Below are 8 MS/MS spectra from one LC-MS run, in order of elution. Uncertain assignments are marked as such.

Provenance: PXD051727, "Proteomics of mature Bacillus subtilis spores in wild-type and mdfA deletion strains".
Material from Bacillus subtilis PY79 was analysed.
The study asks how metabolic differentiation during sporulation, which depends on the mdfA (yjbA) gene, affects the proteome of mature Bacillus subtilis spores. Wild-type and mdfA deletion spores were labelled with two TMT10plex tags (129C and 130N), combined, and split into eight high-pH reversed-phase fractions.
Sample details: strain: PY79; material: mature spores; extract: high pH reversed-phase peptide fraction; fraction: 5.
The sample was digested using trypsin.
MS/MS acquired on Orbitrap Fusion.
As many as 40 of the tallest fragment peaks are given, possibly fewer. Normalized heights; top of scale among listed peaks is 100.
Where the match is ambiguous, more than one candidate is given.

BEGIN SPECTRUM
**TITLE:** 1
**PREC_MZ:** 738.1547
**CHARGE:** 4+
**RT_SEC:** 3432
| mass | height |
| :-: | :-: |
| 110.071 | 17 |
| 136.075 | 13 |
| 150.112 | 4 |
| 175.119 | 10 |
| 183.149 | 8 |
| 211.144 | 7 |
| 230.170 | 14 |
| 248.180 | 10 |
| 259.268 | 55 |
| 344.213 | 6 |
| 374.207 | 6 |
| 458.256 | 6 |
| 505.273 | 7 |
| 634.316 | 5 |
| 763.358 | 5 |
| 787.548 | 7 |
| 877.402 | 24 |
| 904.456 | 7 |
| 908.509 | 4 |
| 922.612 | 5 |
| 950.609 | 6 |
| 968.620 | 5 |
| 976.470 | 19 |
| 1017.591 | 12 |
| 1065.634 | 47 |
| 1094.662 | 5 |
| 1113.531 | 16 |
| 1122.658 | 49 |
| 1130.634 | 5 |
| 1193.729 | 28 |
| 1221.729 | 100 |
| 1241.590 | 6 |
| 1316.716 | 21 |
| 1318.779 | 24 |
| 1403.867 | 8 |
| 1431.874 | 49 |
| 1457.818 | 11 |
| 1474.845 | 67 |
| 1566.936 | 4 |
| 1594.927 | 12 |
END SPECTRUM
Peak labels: y1 +R 175.119; y5 505.273; y6 +E 634.316; y7 +E 763.358; y8 +N 877.402; y9 +V 976.470; y10 +H 1113.531; y11 +Q 1241.590; b3 +(tmt)-K(tmt)VT 787.548; b4 +Y 950.609; b5 +N(deam) 1065.634; b6 +G 1122.658; b7 +V 1221.729; b8 +P 1318.779; b9 +I 1431.874; b10 +Y 1594.927; a4 922.612; a6 1094.662; a7 1193.729; a9 1403.867; a10 1566.936; PI-CO internal 183.149; PI internal 211.144; PIY internal 374.207; imm(H) 110.071; imm(Y) 136.075; tag ion 230.170
Rank 1: (tmt)-K(tmt)VTYN(deam)GVPIYIQHVNEETGTAR with an M+1 precursor, probable

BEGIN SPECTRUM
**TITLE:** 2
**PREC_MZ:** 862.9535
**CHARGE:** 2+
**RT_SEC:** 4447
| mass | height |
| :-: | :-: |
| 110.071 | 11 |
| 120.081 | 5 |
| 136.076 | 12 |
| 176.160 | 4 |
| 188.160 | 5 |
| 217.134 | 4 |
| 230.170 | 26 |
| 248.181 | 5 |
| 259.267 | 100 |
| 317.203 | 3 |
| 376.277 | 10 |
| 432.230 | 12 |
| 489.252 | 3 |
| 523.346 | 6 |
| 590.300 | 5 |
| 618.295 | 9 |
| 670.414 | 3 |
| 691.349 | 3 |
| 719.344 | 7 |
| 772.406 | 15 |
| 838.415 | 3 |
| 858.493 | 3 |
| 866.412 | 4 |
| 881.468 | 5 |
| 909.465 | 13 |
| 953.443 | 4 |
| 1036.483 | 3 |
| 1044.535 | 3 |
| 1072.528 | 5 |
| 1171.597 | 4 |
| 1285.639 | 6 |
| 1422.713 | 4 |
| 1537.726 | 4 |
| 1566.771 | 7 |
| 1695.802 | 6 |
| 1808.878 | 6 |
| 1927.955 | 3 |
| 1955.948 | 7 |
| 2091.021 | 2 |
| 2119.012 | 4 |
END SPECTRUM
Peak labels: y1 +K(tmt) 376.277; y2 +F 523.346; y3 +F 670.414; y5 +ST 858.493; b1 +(tmt)-S 317.203; b2 +D 432.230; b3 +G 489.252; b4 +E 618.295; b5 +T 719.344; b6 +F 866.412; b7 +S 953.443; b8-H2O 1036.483; a4 590.300; a5 691.349; a6 838.415; imm(F) 120.081; tag ion 230.170
Rank 1: (tmt)-SDGETFSTFFK(tmt) with an M+1 precursor, confident

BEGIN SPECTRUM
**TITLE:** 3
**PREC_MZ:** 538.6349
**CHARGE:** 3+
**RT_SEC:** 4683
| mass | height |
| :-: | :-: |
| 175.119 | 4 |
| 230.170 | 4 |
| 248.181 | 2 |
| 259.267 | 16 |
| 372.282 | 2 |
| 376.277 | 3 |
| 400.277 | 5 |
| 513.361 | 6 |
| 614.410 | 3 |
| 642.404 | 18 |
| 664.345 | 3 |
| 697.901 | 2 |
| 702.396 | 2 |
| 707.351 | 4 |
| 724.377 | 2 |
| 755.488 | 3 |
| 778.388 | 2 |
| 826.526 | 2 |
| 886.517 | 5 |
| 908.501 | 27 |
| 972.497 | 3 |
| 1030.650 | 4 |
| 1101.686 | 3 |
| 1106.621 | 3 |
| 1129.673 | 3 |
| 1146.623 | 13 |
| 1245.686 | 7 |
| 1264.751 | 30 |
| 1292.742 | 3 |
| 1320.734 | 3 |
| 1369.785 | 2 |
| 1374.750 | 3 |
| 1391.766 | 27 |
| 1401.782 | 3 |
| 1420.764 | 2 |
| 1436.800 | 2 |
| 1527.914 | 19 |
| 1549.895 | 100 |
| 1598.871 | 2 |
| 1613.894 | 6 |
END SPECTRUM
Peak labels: nothing assigned
Rank 1: no confident match

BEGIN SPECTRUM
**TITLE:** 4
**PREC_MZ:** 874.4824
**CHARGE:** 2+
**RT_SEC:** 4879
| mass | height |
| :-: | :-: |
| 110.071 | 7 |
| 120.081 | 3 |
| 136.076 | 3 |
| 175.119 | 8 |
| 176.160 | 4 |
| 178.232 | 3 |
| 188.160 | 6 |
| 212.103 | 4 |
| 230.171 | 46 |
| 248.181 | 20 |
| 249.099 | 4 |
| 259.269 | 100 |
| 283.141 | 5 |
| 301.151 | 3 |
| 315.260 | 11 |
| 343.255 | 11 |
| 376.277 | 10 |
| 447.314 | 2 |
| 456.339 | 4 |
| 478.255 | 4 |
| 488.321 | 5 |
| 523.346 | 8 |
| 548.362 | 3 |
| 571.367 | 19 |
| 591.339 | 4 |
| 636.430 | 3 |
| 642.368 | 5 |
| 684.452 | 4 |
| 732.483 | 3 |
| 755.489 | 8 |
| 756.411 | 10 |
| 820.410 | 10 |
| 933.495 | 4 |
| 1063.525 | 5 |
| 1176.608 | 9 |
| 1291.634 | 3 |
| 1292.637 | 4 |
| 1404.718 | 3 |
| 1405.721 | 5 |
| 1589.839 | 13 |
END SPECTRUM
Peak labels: y1 +R 175.119; y4 +ISI 488.321; y10 1063.525; y11 +L 1176.608; y12 +D 1291.634; y13 +L 1404.718; b1 +(tmt)-I 343.255; b2 +L 456.339; b3 +D 571.367; b4 +L 684.452; b5 +A 755.489; a1 315.260; tag ion 230.171; y12 iso1 1292.637; y13 iso1 1405.721
Rank 1: (tmt)-ILDLAC(cam)GTGEISIR with an M+1 precursor, confident

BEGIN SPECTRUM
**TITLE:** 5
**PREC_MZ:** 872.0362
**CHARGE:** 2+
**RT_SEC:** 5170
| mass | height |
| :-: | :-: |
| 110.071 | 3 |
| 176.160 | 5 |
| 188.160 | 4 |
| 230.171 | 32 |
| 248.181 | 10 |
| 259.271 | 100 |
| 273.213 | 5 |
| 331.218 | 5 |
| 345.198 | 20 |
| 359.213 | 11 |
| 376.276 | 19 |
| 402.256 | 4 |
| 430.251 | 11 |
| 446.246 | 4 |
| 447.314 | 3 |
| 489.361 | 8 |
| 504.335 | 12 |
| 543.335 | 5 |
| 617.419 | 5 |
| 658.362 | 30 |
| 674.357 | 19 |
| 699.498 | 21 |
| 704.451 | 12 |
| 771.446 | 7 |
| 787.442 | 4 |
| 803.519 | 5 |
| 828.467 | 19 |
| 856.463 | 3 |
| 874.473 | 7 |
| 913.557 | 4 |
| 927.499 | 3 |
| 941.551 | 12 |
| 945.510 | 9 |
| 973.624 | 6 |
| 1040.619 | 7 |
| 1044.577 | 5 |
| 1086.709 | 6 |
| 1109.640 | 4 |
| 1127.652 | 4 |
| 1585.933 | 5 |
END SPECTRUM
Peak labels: y1 +K(tmt) 376.276; y2 +L 489.361; y4 +PI 699.498; b1 +(tmt)-N(deam) 345.198; b2 +T 446.246; b4 +LD 674.357; b5 +I 787.442; b6 +S 874.473; b7 +A 945.510; b8 +V 1044.577; b6-H2O 856.463; b7-H2O 927.499; tag ion 230.171
Rank 1: (tmt)-N(deam)TLDISAVPILK(tmt), confident

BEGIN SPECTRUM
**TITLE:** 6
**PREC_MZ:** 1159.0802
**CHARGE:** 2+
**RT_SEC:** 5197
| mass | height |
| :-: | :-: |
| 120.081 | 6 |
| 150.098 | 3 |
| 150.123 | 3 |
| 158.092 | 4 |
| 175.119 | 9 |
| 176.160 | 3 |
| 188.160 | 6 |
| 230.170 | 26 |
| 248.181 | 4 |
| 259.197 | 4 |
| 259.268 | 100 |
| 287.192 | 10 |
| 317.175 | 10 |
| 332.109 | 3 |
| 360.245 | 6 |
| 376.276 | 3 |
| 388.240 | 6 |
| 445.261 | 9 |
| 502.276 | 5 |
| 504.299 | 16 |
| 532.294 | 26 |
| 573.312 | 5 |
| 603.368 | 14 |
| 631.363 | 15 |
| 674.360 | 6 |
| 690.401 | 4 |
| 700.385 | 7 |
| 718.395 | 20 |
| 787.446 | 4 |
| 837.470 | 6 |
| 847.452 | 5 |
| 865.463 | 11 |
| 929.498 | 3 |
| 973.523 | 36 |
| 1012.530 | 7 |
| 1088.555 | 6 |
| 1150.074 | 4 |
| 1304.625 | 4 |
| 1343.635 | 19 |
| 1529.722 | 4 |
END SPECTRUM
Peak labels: y1 +R 175.119; y4 +QQA 502.276; y5 +A 573.312; y6 +T 674.360; y7 +L 787.446; y8 +W 973.523; y9 +D 1088.555; y11 +SE 1304.625; b1 +(tmt)-G 287.192; b2 +T 388.240; b3 +G 445.261; b4 +S 532.294; b5 +V 631.363; b6 +S 718.395; b7 +F 865.463; b8 +F 1012.530; b11 +SED 1343.635; b12 +W 1529.722; y1-NH3 158.092; b6-H2O 700.385; b7-H2O 847.452; a1 259.197; a2 360.245; a4 504.299; a5 603.368; a6 690.401; a7 837.470; prec-NH3²⁺ 1150.074; SED internal 332.109; imm(F) 120.081; tag ion 230.170
Rank 1: (tmt)-GTGSVSFFSEDWLTAQQAR with an M+1 precursor, confident

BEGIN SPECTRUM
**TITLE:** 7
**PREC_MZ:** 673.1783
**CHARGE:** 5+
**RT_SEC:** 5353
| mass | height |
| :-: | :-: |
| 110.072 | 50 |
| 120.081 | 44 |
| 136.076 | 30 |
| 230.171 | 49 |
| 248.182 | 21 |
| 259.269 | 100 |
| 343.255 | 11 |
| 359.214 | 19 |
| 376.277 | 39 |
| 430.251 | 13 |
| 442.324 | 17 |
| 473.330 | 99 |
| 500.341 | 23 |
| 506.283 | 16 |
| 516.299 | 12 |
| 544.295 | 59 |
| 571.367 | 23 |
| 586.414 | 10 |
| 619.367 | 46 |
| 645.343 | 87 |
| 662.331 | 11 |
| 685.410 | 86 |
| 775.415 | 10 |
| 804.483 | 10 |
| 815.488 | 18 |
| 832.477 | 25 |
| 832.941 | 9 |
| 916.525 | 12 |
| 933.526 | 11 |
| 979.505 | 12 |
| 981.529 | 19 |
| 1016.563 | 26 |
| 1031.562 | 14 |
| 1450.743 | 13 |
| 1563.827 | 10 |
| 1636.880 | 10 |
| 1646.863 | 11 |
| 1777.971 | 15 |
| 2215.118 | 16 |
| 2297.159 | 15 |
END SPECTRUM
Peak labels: y1 +K(tmt) 376.277; y2 +P 473.330; y3 +L 586.414; b1 +(tmt)-E 359.214; b2 +F 506.283; b3 +L 619.367; b5 +PV 815.488; b11 1450.743; b12 +L 1563.827; b14 +TL 1777.971; b18 2215.118; b13-H2O 1646.863; imm(H) 110.072; imm(F) 120.081; tag ion 230.171
Rank 1: (tmt)-EFLPVTDQTPALTLHEGNTPLIHLPK(tmt), carrying a sodium ion in place of a proton (+21.982 Da) at an undetermined site, possible

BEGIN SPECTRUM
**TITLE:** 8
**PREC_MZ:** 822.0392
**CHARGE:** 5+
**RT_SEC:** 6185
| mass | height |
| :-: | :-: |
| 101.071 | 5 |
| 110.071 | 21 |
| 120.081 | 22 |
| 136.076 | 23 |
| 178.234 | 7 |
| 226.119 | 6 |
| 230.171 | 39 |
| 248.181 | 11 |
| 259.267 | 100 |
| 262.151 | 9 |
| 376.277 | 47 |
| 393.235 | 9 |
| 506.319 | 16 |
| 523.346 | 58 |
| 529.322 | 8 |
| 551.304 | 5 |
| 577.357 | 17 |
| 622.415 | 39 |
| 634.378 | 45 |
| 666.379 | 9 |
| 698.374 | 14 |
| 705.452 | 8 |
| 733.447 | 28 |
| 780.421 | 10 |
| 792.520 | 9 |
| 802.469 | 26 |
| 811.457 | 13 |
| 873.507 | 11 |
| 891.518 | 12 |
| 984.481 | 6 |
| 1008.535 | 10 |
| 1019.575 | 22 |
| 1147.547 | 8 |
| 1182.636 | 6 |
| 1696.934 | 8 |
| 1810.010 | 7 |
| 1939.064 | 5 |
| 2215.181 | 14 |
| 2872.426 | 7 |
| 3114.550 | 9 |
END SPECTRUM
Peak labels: y1 +K(tmt) 376.277; y2 +F 523.346; y3 +V 622.415; y5 +GI 792.520; b1 +(tmt)-Y 393.235; b2 +L 506.319; b3 +A 577.357; b4 +G 634.378; b5 +V 733.447; b7 +SA 891.518; b8 +Q 1019.575; b9 +Y 1182.636; b21 2872.426; b23 +LE 3114.550; y10-NH3²⁺ 666.379; b6-H2O 802.469; b7-H2O 873.507; a5 705.452; imm(Q) 101.071; imm(H) 110.071; imm(F) 120.081; imm(Y) 136.076; tag ion 230.171
Rank 1: (tmt)-YLAGVSAQYESEVVYHNMK(tmt)EDLEAQGIVFK(tmt) with an M+1 precursor, probable